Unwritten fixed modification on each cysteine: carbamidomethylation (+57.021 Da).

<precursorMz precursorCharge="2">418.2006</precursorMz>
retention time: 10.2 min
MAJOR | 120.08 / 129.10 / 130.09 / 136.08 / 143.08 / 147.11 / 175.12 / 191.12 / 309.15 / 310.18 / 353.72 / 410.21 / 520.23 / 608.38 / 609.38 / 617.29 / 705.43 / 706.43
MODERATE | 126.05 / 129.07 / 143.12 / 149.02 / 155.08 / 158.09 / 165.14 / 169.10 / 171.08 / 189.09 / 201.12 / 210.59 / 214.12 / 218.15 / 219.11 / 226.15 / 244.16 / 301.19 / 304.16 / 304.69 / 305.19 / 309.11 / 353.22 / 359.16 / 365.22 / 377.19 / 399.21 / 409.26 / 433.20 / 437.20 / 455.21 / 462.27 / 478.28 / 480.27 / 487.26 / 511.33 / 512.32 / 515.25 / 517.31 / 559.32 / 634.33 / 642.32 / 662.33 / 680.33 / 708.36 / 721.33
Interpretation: FAPSEER
Probability: 98%
PTMs: none | Chemical formula: C36H54N10O13 | Mass error: -0.6 ppm | Cleavages seen: 5 of 6 | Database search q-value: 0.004 | Peptide ends: one end was not made by the enzyme | Order not fixed by the main ion series: F1-A2
Peak labels: y_1 at 175.12, y_2 at 304.16, y_3 at 433.20, y_4 at 520.23, y_5 at 617.29, y_5++ at 309.15, b_2 at 219.11, y_1-NH3 at 158.09, a_2 at 191.12, immonium F at 120.08

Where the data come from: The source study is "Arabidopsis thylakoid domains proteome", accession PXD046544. The sample was taken from Arabidopsis thaliana. Recorded for this sample: strain: Col-0; genotype: wild type; material: thylakoid grana fraction. Proteins were cut into peptides with trypsin. The spectra come from Q Exactive, and fragmentation was by HCD.